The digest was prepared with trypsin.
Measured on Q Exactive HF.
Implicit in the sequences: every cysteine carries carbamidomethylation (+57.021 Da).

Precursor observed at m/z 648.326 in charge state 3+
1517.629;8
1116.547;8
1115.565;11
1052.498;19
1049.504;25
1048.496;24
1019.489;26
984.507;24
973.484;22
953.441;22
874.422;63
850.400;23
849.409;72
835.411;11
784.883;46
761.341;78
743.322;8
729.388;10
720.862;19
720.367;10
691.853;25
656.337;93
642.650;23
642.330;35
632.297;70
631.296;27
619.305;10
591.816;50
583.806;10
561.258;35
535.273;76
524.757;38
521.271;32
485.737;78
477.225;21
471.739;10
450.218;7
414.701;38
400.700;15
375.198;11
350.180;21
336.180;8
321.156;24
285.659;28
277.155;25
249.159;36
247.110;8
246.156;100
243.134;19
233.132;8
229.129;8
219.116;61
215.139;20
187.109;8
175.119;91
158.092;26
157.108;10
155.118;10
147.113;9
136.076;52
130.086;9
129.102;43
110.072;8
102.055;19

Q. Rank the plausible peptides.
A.
  RRQEEEAAVLEAGEEAR: 0.99

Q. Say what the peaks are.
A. 246.16 is y2+; 656.34 is b11++; 175.12 is y1+; 485.74 is b8++; 761.34 is y7+; 535.27 is b9++; 849.41 is b15++; 632.30 is y6+; 874.42 is y8+; 591.82 is b10++; 784.88 is b14++; 414.70 is b6++; 561.26 is y5+; 285.66 is b4++; 158.09 is y1-NH3+; 691.85 is b12++; 642.65 is parent-NH3+++; 973.48 is y9+; 953.44 is b8-NH3+; 350.18 is b5++; 477.23 is b8-NH3++; 215.14 is internal-LE-CO; 102.06 is Imm-E; 243.13 is internal-LE; 1052.50 is b9-NH3+; 1115.57 is y11+; 375.20 is y3+; 157.11 is b2++; 720.37 is b13++; 743.32 is y7-H2O+; 229.13 is y2-NH3+; 450.22 is b7++

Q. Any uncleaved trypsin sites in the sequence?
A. 2, after R1 and R2.

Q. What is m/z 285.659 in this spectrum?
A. m/z 285.659 is identified as b4++, representing the first 4 residues (RRQE), charge 2+.

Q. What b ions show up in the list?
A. b2, b4, b5, b6, b7, b8, b9, b10, b11, b12, b13, b14 and b15.

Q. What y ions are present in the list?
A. y1, y2, y3, y5, y6, y7, y8, y9 and y11.